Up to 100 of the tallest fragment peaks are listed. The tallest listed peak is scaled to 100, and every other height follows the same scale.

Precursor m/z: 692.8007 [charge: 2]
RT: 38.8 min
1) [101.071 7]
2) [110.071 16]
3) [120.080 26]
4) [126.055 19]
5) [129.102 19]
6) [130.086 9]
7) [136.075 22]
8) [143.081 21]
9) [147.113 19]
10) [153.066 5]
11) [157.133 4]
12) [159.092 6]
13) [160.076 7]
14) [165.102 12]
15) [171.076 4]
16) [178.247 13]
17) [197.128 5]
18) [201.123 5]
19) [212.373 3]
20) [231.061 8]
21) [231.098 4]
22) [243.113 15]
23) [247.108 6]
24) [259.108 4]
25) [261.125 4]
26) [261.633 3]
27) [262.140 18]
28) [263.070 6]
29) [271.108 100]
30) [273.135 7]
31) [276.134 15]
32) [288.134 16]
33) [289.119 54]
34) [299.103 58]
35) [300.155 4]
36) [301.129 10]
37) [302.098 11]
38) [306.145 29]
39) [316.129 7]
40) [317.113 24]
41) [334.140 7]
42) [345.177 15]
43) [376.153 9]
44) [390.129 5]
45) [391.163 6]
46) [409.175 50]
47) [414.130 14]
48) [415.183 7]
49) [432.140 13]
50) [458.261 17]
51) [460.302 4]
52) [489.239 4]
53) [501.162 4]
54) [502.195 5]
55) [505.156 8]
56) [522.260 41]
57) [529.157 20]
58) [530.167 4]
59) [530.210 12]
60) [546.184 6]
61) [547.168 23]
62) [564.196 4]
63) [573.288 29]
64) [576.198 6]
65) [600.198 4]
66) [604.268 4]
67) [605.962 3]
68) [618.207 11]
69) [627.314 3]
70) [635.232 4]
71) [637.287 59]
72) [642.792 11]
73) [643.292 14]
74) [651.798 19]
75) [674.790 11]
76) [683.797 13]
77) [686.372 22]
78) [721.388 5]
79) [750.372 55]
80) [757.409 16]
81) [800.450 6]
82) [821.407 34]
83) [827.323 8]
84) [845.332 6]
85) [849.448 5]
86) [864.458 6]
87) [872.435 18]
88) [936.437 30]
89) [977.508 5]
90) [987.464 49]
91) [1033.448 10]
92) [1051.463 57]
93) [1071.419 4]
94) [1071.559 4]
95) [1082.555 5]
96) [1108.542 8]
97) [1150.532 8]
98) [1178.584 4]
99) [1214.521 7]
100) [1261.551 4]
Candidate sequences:
1. [+42.0106]-QYDDALDIM[+15.9949]DK (0.35)
2. something else (0.65)
Observed mass: 1383.587 Da
Annotated peaks: 101.071: imm Q | 129.102: y1-H2O | 130.086: y1-NH3 | 136.075: imm Y | 143.081: a1 | 147.113: y1 | 171.076: b1 | 262.140: y2 | 300.155: int(DAL) | 302.098: int(DDA) | 306.145: a2 | 316.129: b2-H2O | 317.113: b2-NH3 | 334.140: b2 | 345.177: y3-CH4SO | 376.153: int(DIM[+15.9949]) | 391.163: y3-H2O | 409.175: y3 | 415.183: int(DDAL) | 432.140: b3-NH3 | 458.261: y4-CH4SO | 489.239: int(LDIM[+15.9949]) | 522.260: y4 | 546.184: b4-H2O | 547.168: b4-NH3 | 564.196: b4 | 573.288: y5-CH4SO | 618.207: b5-NH3 | 635.232: b5 | 637.287: y5 | 683.797: p-H2O^2 | 686.372: y6-CH4SO | 750.372: y6 | 757.409: y7-CH4SO | 821.407: y7 | 845.332: b7-H2O | 872.435: y8-CH4SO | 936.437: y8 | 987.464: y9-CH4SO | 1033.448: y9-H2O | 1051.463: y9 | 1150.532: y10-CH4SO | 1214.521: y10

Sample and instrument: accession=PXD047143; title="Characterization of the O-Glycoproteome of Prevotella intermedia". In terms of species, the sample is from Prevotella intermedia ATCC 25611 = DSM 20706. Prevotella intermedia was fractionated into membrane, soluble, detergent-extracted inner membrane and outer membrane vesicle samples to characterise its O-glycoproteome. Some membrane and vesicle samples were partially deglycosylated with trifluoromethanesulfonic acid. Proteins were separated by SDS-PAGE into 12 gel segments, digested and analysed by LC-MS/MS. Sample conditions: strain: ATCC 25611. The sample was digested using trypsin. Instrument used: Orbitrap Fusion Lumos.